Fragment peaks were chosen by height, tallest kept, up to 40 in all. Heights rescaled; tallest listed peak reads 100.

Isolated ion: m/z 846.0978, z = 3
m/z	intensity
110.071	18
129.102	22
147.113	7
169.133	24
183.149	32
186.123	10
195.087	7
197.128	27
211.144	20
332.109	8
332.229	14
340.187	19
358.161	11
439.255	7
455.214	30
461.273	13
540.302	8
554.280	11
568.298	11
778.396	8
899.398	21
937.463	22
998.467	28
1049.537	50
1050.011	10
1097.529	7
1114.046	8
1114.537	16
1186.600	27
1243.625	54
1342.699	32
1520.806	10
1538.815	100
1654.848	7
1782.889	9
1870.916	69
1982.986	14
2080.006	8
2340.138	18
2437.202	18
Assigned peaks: y(1) +K at 147.113, y(3) +GK at 332.229, y(4) +E at 461.273, y(7) +STE at 778.396, y(10) +LGT at 1049.537, y(11) +H at 1186.600, y(12) +G at 1243.625, y(13) +V at 1342.699, y(15) +PV at 1538.815, y(17) +ED at 1782.889, y(19) +LS at 1982.986, y(21)++ +ED at 1114.046, y(22) +L at 2340.138, y(23) +P at 2437.202, b(2) +VP at 197.128, b(4) +LE at 439.255, b(5) +D at 554.280, b(9) at 998.467, y(1)-H2O at 129.102, y(15)-H2O at 1520.806, y(20)-H2O at 2080.006, a(2) at 169.133, int. PL-CO at 183.149, int. GK at 186.123, int. GH at 195.087, int. PL at 211.144, int. SED at 332.109, int. PLE at 340.187, int. LED at 358.161, int. PLED at 455.214, int. PLEDL at 568.298, immonium H at 110.071
Leading candidate: VPLEDLSEDPVVGHLGTSTEEGKK
Confidence: high, 99%
Lower-ranked matches: -
Modified residues: none
Formula: C109H178N28O41
Calculated mass: 2535.2704 Da
Precursor error: +0.5 ppm
Share of listed intensity explained: 81%
Bond coverage: 15 of 23
Observed mass: 2535.272 Da
Stretches of unproven order: L6-S7, E8-D9, P10-V11, L15-T17, S18-E20, G22-K23

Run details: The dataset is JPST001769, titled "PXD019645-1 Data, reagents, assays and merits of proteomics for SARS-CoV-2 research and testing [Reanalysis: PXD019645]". Peptides were generated by digestion with trypsin. Note that the instrument was Orbitrap Fusion Lumos.